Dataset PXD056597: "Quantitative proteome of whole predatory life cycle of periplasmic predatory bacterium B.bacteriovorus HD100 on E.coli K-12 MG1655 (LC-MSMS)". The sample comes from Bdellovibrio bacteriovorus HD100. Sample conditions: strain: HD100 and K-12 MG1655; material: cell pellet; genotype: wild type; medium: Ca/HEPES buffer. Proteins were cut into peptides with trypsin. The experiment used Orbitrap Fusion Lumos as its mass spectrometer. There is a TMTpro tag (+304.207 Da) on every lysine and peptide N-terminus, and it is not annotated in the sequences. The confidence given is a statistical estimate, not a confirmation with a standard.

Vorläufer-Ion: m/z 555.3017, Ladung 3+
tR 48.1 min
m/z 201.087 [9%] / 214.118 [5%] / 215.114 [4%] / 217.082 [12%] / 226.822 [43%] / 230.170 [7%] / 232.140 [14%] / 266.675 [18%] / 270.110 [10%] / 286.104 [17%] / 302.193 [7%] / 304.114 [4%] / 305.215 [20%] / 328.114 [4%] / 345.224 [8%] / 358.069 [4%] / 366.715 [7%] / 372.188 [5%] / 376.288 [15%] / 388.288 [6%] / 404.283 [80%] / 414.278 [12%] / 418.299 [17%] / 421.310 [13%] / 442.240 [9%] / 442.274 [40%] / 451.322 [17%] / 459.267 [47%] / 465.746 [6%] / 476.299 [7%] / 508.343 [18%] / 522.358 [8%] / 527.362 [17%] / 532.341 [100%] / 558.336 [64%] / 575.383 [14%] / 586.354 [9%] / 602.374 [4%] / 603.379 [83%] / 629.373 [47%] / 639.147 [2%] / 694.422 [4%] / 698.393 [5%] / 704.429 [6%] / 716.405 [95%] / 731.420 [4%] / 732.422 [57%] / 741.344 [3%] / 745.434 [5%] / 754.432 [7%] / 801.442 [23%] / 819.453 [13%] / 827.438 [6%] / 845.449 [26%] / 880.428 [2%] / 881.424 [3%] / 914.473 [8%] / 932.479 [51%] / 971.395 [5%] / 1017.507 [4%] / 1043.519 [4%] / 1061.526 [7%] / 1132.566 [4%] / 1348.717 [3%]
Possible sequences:
- VQAESESAVNIGR, probability 0.99
Error: -1.7 ppm | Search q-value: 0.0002 | Species: Bdellovibrio bacteriovorus | Precursor neutral mass: 1662.883 Da
Fragment ions:
mz,ion
232.14,y2
345.22,y3
459.27,y4
558.34,y5
629.37,y6
716.41,y7
845.45,y8
932.48,y9
1061.53,y10
1132.57,y11
404.28,b1
532.34,b2
603.38,b3
732.42,b4
819.45,b5
215.11,y2-NH3
442.24,y4-NH3
698.39,y7-H2O
827.44,y8-H2O
914.47,y9-H2O
1043.52,y10-H2O
586.35,b3-NH3
801.44,b5-H2O
376.29,a1
575.38,a3
704.43,a4
201.09,int AE
214.12,int VN
217.08,int ES
286.10,int SES-H2O
304.11,int SES
372.19,int SAVN
305.22,tag ion